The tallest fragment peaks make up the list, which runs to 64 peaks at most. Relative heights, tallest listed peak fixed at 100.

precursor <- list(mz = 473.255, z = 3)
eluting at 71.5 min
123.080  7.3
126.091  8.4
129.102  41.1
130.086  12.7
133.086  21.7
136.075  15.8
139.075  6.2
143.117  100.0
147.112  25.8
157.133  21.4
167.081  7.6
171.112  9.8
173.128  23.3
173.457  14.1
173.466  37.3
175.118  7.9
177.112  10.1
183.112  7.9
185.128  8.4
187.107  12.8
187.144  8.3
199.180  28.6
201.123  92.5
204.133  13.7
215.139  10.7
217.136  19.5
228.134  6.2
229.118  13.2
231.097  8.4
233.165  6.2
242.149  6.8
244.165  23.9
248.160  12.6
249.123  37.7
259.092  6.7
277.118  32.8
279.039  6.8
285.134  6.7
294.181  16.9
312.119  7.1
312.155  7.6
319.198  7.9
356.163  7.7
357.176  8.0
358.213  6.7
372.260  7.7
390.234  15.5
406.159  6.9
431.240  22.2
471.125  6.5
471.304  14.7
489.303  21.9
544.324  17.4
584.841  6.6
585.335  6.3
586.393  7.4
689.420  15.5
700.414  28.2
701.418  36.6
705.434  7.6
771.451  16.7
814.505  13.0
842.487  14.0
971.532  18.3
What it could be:
1) GIFEEAAGVLHFK (prob. 0.99)
Modified residues: none; Explained intensity: 31%; Bonds covered: 9 of 12; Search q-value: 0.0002
Annotated peaks:
- 147.112: y1
- 294.181: y2
- 431.240: y3
- 544.324: y4
- 700.414: y6
- 771.451: y7
- 842.487: y8
- 971.532: y9
- 171.112: b2
- 129.102: y1-H2O
- 130.086: y1-NH3
- 143.117: a2
- 228.134: internal-AGV
- 406.159: internal-FEE
Probably co-isolated: DLQMLIDTLKPK, 3+, precursor 472.27. Ions: b2 229.118, y2 244.165, b3 357.176, y3 372.260, y5 586.393, y6 701.418, y7 814.505

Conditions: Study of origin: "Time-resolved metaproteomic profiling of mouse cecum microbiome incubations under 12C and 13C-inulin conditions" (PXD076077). Cecal microbial cells incubated anaerobically at 37 °C in 10-fold diluted Gifu medium with 4 g/l inulin or U-13C-inulin; proteins trypsin-digested; label-free DDA LC-MS/MS on Orbitrap Fusion. The digest was prepared with trypsin. MS2 spectra: HCD, acquired on Orbitrap Fusion.